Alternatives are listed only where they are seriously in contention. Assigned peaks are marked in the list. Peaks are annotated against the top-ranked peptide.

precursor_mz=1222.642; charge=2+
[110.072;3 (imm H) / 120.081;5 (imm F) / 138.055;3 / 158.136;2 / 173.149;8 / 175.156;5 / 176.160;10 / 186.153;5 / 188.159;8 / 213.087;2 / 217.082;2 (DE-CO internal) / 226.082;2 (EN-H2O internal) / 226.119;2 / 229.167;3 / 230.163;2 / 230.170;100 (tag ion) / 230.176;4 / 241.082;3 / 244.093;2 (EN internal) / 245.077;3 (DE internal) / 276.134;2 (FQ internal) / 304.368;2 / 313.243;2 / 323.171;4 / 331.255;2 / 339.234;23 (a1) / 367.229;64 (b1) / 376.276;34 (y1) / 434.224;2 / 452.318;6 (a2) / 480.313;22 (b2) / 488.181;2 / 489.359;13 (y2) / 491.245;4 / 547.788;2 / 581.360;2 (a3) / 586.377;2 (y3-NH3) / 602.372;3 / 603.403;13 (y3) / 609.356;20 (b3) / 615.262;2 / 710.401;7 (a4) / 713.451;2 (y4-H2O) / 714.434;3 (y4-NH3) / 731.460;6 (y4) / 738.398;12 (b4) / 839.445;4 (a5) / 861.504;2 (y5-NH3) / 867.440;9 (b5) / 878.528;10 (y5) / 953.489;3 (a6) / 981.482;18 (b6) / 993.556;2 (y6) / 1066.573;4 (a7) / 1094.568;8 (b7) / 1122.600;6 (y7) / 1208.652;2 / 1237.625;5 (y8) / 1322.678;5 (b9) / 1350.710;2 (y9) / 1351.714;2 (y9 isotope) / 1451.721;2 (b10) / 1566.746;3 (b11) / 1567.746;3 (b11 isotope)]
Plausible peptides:
#1 (tmt)-HIEEENLIDEDFQNLK(tmt) (secure)
Modified residues: a TMT 6/10/11-plex tag on the N-terminus and a TMT 6/10/11-plex tag on K16 | Intensity explained: 84% | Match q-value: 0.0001 | Taxon: Homo sapiens | Observed mass: 2443.269 Da | Order taken from the database: none

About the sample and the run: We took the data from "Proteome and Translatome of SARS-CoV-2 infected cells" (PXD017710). Sample source (organism): Homo sapiens. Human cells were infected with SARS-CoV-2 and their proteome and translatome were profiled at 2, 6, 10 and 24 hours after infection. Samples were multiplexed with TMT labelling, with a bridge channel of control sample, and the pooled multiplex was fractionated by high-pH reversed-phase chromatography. Sample details: run type: fraction series; material: cells; fraction: 1. The digestion used trypsin. The instrument in this experiment was Q Exactive HF; ions were fragmented by HCD.